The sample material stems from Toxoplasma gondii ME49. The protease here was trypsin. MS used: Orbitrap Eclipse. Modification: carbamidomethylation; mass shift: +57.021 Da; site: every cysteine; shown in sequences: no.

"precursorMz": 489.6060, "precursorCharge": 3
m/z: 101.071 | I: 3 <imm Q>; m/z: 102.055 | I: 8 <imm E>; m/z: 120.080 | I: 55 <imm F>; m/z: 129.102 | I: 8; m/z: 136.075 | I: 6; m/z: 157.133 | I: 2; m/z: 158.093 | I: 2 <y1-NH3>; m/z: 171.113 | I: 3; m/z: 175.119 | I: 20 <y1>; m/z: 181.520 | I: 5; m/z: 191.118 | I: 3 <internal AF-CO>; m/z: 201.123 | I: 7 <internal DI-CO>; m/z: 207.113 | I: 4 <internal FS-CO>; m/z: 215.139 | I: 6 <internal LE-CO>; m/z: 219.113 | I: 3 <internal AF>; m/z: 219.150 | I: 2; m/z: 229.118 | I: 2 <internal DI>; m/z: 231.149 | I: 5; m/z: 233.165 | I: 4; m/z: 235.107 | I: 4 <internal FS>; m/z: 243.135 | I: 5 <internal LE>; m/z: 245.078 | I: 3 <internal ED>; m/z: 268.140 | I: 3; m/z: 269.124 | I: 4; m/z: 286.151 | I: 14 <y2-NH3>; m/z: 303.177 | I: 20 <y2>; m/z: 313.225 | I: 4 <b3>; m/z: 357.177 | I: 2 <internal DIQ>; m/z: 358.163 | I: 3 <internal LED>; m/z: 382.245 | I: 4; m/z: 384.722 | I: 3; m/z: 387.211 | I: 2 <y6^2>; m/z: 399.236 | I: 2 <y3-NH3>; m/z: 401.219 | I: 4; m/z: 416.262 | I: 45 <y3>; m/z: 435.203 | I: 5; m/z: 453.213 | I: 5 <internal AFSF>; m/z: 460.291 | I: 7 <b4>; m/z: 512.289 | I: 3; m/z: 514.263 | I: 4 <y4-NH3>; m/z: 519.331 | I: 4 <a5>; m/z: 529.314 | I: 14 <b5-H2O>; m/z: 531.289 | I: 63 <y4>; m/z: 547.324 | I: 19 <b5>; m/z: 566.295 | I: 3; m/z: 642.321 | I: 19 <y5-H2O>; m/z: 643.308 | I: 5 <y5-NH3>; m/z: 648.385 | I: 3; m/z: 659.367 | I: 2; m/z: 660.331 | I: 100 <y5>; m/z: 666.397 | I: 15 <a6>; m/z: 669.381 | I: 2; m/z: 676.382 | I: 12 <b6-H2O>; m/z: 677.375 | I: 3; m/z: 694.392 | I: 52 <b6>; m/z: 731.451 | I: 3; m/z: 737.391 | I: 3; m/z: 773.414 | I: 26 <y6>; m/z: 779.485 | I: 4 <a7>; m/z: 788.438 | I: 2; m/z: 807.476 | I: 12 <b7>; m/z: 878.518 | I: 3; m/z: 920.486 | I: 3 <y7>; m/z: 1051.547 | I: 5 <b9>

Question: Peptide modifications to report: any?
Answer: Negative.

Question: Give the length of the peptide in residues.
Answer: It contains 12 residues.

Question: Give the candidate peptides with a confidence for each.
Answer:
1. KLAFSFLEDIQR (confidence 0.99)

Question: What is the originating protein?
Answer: Synaptobrevin family protein (TGME49_270070, S8F4J7), residues 80 to 91.

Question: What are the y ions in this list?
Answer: y1, y2, y3, y4, y5, y6 and y7.

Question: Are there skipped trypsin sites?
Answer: Missed sites: 1, after K1.

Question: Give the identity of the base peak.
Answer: The peak at m/z 660.331 is the ion y5, which here means the last 5 residues (EDIQR), charge 1+.